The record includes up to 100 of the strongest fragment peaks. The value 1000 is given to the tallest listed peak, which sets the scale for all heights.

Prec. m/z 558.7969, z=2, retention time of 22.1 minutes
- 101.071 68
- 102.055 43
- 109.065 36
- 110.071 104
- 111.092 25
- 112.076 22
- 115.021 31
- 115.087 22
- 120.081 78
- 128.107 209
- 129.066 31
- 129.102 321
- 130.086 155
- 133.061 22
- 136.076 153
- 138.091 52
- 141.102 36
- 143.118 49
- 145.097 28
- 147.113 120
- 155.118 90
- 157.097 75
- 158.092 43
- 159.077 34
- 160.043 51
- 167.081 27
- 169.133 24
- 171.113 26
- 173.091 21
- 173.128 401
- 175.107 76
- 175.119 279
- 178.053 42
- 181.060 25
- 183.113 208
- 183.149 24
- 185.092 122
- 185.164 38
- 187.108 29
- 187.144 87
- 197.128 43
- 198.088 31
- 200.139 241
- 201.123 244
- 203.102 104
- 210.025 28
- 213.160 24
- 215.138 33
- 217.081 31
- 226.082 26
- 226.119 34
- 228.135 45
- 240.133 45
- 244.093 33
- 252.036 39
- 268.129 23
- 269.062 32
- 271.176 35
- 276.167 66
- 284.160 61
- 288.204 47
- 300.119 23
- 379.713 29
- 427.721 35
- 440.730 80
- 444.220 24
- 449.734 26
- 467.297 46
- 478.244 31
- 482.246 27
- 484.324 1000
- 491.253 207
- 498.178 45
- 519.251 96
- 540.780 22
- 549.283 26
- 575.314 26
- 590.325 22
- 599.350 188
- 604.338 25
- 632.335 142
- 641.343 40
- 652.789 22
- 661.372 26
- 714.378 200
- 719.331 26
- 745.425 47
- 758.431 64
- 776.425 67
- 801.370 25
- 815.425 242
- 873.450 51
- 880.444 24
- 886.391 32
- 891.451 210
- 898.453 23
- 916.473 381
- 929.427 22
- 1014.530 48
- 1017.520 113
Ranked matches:
- VTTTDDPVIR - confident, 99%
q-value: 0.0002
Precursor neutral mass: 1115.579 Da
Annotation: 175.119 (y1), 288.204 (y2), 484.324 (y4), 599.350 (y5), 714.378 (y6), 815.425 (y7), 916.473 (y8), 1017.520 (y9), 201.123 (b2), 158.092 (y1-NH3), 271.176 (y2-NH3), 467.297 (y4-NH3), 449.734 (y8-H2O++), 183.113 (b2-H2O), 284.160 (b3-H2O), 173.128 (a2), 169.133 (int. PV-CO), 175.107 (int. TT-CO), 185.092 (int. TT-H2O), 185.164 (int. VI-CO), 197.128 (int. PV), 203.102 (int. TT), 213.160 (int. VI), 217.081 (int. TD)

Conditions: Organism of origin: Nicotiana benthamiana. Experimental condition: material: leaf GFP affinity capture eluate; extract: GFP-Trap pull-down, in-gel trypsin digest. The digest was prepared with trypsin. Instrument of acquisition: Q Exactive.